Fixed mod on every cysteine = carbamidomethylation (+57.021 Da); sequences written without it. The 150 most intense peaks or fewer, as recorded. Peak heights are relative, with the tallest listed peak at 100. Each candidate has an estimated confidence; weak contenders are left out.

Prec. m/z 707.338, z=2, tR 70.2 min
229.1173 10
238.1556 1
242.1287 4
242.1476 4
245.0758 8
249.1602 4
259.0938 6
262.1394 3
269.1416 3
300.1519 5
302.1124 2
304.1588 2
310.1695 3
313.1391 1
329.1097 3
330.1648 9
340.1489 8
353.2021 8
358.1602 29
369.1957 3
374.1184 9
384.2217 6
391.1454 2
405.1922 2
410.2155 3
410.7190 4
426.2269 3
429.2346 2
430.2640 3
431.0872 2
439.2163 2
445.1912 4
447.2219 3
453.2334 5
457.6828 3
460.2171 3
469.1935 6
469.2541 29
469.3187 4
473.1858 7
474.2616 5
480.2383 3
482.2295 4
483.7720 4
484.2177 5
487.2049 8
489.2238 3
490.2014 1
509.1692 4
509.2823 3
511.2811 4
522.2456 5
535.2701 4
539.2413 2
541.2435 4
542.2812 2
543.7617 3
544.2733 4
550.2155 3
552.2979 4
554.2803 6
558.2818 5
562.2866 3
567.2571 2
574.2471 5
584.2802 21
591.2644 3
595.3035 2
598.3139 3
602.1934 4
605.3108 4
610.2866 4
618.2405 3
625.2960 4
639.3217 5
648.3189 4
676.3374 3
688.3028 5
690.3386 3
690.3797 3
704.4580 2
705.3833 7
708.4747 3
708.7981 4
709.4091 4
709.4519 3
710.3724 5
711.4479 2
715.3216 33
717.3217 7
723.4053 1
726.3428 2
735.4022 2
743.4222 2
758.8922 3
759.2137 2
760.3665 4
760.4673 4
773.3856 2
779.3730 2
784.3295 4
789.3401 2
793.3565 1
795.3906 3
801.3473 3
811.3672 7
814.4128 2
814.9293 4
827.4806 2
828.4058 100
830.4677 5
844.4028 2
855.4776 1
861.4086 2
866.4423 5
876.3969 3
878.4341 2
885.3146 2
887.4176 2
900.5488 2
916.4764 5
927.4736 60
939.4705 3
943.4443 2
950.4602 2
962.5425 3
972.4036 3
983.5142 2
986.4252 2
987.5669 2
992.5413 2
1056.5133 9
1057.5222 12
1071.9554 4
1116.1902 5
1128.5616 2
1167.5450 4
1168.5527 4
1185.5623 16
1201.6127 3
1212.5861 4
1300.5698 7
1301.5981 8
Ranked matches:
1) LDEEVLMDFFR, 99%
Mods: none | Formula: C64H96N14O20S | Theoretical neutral mass: 1412.6646 Da | Matched intensity: 48% | Bonds covered: 8 of 10 | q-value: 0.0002
Identified fragments: 229.12 b2 | 245.08 int. DE | 259.09 int. EE | 330.16 a3 | 340.15 b3-H2O | 358.16 b3 | 374.12 int. DEE | 469.19 b4-H2O | 469.25 y3 | 473.19 int. DEEV | 487.20 b4 | 567.26 y4-NH3 | 584.28 y4 | 715.32 y5 | 828.41 y6 | 927.47 y7 | 1056.51 y8 | 1167.55 y9-H2O | 1168.55 y9-H2O M+1 | 1185.56 y9 | 1300.57 y10

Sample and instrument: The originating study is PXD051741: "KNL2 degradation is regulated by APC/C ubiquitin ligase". The sample derives from Arabidopsis thaliana. Experimental condition: extract: IgG bead affinity purification, in-gel tryptic digest. Cleaved with trypsin. For these measurements the instrument was maXis.